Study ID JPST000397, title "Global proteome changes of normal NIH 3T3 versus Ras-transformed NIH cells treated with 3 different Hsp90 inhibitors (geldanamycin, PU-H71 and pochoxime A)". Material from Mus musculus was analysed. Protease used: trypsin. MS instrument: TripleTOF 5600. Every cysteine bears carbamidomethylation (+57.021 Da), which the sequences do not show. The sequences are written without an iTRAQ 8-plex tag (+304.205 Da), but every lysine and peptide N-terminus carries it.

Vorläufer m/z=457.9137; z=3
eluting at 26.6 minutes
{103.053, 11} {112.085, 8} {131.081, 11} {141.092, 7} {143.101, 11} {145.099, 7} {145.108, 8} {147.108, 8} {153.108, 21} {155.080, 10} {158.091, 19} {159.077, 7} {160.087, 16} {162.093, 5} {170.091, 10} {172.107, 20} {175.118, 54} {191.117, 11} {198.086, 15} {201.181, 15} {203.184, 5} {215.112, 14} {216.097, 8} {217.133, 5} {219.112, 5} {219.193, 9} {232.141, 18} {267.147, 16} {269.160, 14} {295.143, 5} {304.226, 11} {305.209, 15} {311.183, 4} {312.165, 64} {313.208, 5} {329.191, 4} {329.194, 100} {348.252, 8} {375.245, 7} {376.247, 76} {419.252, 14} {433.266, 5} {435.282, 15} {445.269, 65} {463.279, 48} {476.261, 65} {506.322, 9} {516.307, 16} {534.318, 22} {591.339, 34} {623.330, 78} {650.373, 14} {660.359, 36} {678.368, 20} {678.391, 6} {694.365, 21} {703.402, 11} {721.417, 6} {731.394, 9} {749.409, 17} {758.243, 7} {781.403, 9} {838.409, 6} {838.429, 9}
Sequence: ASAGSAFFPGR - very high
Matched intensity: 79%
Bonds covered: 10 of 10
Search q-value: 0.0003
Source protein: Phenylalanine--tRNA ligase beta subunit (Farsb, Q9WUA2)
Protein positions: 537-547
Organism: Mus musculus
Observed mass: 1370.719 Da
Stretches of unproven order: none
Assignments:
y3	329.194
y5	623.330
b1	376.247
y4	476.261
b2-H2O	445.269
y5^2	312.165
y1	175.118
b2	463.279
b5-H2O	660.359
b4	591.339
b3	534.318
y6	694.365
b5	678.368
y1-NH3	158.091
y2	232.141
b6	749.409
int. FF-CO	267.147
b3-H2O	516.307
a2	435.282
int. SAG-H2O	198.086
a5	650.373
y2-NH3	215.112
int. SA-CO	131.081
int. AF-CO	191.117
int. PG	155.080
y7	781.403
y8	838.429
b6-H2O	731.394
a3	506.322
a1	348.252
int. SAG	216.097
R-NH3 immonium	112.085
int. SA	159.077
a6	721.417
int. FF	295.143
int. AF	219.112
y3-H2O	311.183